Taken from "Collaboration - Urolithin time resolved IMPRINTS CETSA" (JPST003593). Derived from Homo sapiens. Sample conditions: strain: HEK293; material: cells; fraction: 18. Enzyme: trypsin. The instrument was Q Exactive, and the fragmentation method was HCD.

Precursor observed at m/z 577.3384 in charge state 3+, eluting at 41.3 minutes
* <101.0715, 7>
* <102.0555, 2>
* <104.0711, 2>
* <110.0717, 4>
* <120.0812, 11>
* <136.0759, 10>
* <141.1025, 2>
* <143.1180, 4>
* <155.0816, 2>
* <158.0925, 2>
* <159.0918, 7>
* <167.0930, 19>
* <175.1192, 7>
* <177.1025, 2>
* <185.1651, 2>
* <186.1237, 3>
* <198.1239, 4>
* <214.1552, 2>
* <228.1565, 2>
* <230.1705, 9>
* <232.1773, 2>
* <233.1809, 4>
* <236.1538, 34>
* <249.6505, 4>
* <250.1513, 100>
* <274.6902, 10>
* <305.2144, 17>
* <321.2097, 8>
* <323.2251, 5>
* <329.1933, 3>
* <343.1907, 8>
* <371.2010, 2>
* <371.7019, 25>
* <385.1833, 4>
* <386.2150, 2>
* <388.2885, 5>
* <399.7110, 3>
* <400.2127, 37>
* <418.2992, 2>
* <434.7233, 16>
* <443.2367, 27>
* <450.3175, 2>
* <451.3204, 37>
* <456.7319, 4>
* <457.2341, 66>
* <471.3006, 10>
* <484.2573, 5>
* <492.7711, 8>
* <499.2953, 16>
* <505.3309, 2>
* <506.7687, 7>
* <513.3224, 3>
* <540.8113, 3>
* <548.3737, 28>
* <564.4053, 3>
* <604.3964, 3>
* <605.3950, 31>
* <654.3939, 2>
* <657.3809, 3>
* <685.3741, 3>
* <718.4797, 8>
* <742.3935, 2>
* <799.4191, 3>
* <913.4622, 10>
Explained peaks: 451.3204: y1; 548.3737: y2; 274.6902: y2++; 605.3950: y3; 718.4797: y4; 499.2953: b1; 250.1513: b1++; 685.3741: b2; 343.1907: b2++; 742.3935: b3; 371.7019: b3++; 799.4191: b4; 400.2127: b4++; 913.4622: b5; 457.2341: b5++; 506.7687: b6++; 471.3006: a1; 657.3809: a2; 155.0816: GP internal; 110.0717: imm(H); 159.0918: imm(W); 305.2144: whole tag
Possible identities: {"[TMTpro]-H[Carbamidomethyl]WGGNVLGPK[TMTpro]": "fairly high"}
Chemical formula: C67[13C]14H126N18[15N]4O19
Precursor mass error: +0.8 ppm
Matched intensity: 64%
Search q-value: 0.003
Protein: Large ribosomal subunit protein eL8 (RPL7A, P62424)
Species: Homo sapiens
Precursor neutral mass: 1728.993 Da